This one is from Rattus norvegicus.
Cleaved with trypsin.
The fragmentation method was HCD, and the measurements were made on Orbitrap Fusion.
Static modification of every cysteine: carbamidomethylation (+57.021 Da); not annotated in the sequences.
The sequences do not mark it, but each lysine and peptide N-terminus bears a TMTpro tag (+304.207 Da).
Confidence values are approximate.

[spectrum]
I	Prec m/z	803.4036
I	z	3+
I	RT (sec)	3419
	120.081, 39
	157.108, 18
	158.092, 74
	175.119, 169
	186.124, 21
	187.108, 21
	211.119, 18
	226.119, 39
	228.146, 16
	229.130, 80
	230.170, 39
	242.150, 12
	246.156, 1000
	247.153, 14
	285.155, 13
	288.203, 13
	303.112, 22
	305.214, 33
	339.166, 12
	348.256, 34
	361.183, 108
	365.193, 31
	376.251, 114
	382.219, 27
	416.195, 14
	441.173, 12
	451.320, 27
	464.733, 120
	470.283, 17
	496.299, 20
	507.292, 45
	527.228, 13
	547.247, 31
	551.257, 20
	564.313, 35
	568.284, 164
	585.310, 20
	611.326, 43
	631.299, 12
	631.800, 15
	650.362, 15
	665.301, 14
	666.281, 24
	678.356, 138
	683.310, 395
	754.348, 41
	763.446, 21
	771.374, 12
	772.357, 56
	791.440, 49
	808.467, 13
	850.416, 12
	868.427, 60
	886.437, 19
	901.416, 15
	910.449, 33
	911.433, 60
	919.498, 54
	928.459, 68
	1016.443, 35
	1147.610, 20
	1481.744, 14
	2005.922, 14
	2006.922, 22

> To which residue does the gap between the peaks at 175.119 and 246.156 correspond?
Difference 71.037, in line with alanine (A) (residue mass 71.037).

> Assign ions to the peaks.
175.119 [y1+ +R] | 246.156 [y2+ +A] | 361.183 [y3+ +D] | 547.247 [y5+ +AD] | 928.459 [y8+ +PQR] | 464.733 [y8++] | 631.299 [y11++ +FAD] | 376.251 [b1+ +A] | 507.292 [b2+ +M] | 564.313 [b3+ +G] | 678.356 [b4+ +N] | 791.440 [b5+ +L] | 919.498 [b6+ +Q] | 1147.610 [b8+ +ID] | 157.108 [y1-H2O+] | 158.092 [y1-NH3+] | 228.146 [y2-H2O+] | 229.130 [y2-NH3+] | 910.449 [y8-H2O+] | 911.433 [y8-NH3+] | 348.256 [a1+] | 650.362 [a4+] | 763.446 [a5+] | 226.119 [PQ internal] | 242.150 [LQ internal] | 285.155 [GNL internal] | 303.112 [MGN internal] | 382.219 [PQR internal] | 416.195 [MGNL internal] | 568.284 [PQRAD internal] | 683.310 [PQRADD internal] | 120.081 [imm F] | 305.214 [whole tag] | 631.800 [y11++ M+1]

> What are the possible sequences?
AMGNLQIDFADPQRADDAR
Confidence: firm

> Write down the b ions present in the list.
b1, b2, b3, b4, b5, b6 and b8.

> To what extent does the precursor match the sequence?
Compared with the calculated m/z (803.4031), the error amounts to +0.6 ppm.